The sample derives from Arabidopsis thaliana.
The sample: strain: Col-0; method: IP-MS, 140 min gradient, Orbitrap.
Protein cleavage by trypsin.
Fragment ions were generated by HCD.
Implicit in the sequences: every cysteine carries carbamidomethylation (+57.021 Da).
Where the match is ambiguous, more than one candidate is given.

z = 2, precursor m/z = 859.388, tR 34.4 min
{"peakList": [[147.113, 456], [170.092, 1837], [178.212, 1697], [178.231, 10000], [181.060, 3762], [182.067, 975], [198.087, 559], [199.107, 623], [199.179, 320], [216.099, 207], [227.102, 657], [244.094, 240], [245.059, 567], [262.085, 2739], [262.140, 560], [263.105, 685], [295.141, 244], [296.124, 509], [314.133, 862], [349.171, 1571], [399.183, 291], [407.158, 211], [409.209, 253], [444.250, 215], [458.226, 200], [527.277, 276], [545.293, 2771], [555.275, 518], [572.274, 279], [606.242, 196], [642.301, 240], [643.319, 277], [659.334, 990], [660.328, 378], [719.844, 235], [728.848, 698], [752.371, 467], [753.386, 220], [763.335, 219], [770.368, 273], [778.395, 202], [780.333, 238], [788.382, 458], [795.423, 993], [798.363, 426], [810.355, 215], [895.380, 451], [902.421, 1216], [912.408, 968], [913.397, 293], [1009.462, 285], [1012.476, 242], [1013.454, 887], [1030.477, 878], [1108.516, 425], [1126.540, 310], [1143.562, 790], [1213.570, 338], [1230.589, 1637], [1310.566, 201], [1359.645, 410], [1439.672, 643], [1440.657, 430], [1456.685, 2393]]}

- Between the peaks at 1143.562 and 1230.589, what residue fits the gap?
  Observed 87.027, residue mass 87.032, matched to serine (S).

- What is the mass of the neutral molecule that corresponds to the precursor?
  The value is 1716.761 Da, the product of (m/z − 1.00728) and 2.

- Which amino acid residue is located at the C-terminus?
  It is lysine (K).

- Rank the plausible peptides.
  NM[+15.9949]PESLQNENPVSDK (prob. 99%)

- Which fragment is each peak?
  m/z 545.29: y5
m/z 262.09: b2
m/z 1456.69: y13
m/z 1230.59: y11
m/z 349.17: y3
m/z 902.42: y8
m/z 659.33: y6
m/z 1013.45: y9-NH3
m/z 1030.48: y9
m/z 314.13: int. PES
m/z 1143.56: y10
m/z 728.85: y13 2+
m/z 227.10: int. PE
m/z 1439.67: y13-NH3
m/z 199.11: int. PE-CO
m/z 245.06: b2-NH3
m/z 262.14: y2
m/z 198.09: b2-CH4SO
m/z 555.28: int. PESLQ
m/z 296.12: int. PES-H2O
m/z 788.38: y7
m/z 147.11: y1
m/z 1359.65: y12
m/z 1213.57: y11-NH3
m/z 1126.54: y10-NH3
m/z 399.18: int. PVSD
m/z 527.28: y5-H2O
m/z 770.37: y7-H2O
m/z 295.14: b3-CH4SO
m/z 1012.48: y9-H2O
m/z 244.09: int. NE
m/z 719.84: y13-H2O 2+
m/z 216.10: int. NE-CO
m/z 458.23: int. ESLQ

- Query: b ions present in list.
  b2.

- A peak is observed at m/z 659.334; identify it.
  m/z 659.334 = y6; the last 6 residues (NPVSDK), charge 1+.

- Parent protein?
  Peptidyl-prolyl cis-trans isomerase FKBP43 (FKBP43, F4J9Q6), residues 311 to 325; number of other genes with the same peptide: 4.